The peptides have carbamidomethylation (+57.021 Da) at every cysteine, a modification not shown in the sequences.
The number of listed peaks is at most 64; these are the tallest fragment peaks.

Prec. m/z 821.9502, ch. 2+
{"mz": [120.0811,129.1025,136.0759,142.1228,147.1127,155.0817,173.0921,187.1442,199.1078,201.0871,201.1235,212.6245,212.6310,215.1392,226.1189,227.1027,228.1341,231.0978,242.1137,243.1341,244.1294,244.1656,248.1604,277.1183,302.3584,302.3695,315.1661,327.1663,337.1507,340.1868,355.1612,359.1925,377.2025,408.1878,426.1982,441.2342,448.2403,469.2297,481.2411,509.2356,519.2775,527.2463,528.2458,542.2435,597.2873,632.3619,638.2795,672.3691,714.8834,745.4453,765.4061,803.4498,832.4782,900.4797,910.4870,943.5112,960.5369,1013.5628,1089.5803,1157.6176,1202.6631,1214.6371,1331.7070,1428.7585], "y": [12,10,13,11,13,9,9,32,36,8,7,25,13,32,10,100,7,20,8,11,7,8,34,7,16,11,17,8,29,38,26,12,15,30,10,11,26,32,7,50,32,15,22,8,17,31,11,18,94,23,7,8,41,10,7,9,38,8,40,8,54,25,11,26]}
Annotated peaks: y1-H2O 129.1025 | y1 147.1127 | int(AE-CO) 173.0921 | a2 187.1442 | int(TP) 199.1078 | int(AE) 201.0871 | int(SI) 201.1235 | b2 215.1392 | int(PE) 227.1027 | int(ET) 231.0978 | int(EL) 243.1341 | y2 248.1604 | int(PEL) 340.1868 | y3-H2O 359.1925 | y3 377.2025 | b4 441.2342 | y4 448.2403 | int(PELE) 469.2297 | y5 519.2775 | int(PELEQ) 597.2873 | y6 632.3619 | y13++ 714.8834 | y7 745.4453 | y14++ 765.4061 | y8 832.4782 | y9-NH3 943.5112 | y9 960.5369 | y10 1089.5803 | y11 1202.6631 | y12 1331.7070 | y13 1428.7585
Assignment: LTPELEQSILAAETK - 99%
Formula: C72H123N17O26; Theoretical neutral mass: 1641.8825 Da; Precursor error: +2.0 ppm; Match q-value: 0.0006; Order not fixed by the main ion series: none

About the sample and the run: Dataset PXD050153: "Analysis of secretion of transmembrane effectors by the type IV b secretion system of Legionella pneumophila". The material is from Legionella pneumophila. The sample was digested using trypsin. Data were collected with HCD fragmentation on Q Exactive.